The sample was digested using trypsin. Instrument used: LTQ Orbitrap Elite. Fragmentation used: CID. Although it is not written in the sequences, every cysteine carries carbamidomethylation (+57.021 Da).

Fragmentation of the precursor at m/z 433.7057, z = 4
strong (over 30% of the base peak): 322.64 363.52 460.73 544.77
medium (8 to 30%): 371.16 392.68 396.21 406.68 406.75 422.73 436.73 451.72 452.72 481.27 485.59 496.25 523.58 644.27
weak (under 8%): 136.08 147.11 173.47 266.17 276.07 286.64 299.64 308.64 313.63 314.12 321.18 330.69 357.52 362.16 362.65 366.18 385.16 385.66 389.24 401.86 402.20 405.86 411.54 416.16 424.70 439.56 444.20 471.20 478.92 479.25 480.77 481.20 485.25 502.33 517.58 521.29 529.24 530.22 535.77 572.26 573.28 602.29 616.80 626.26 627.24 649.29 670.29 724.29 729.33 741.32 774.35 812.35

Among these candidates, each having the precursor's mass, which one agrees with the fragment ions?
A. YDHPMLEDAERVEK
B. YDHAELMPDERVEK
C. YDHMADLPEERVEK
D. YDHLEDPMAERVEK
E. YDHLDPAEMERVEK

Result: E, YDHLDPAEMERVEK. How many b and y ions match? 10 for A, 10 for B, 8 for C, 10 for D and 21 for E.

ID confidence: 0.99
Interpreted peaks: y1+ +K (147.11), y4++ +RVE (266.17), y5++ +E (330.69), y6++ +M (396.21), y7++ +E (460.73), y8++ +A (496.25), y9++ +P (544.77), y9+++ (363.52), y10++ +D (602.29), y10+++ (401.86), y11+++ +L (439.56), y13+++ +DH (523.58), b3+ +YDH (416.16), b4+ +L (529.24), b5+ +D (644.27), b5++ (322.64), b6+ +P (741.32), b6++ (371.16), b7+ +A (812.35), b7++ (406.68), b8++ +E (471.20), y7-H2O++ (451.72), y9-H2O++ (535.77), b5-H2O+ (626.26), b5-H2O++ (313.63), b6-H2O++ (362.16), b11-H2O++ (670.29), int. DHL (366.18), int. DHLD (481.20), imm Y (136.08), y10+++ M+1 (402.20)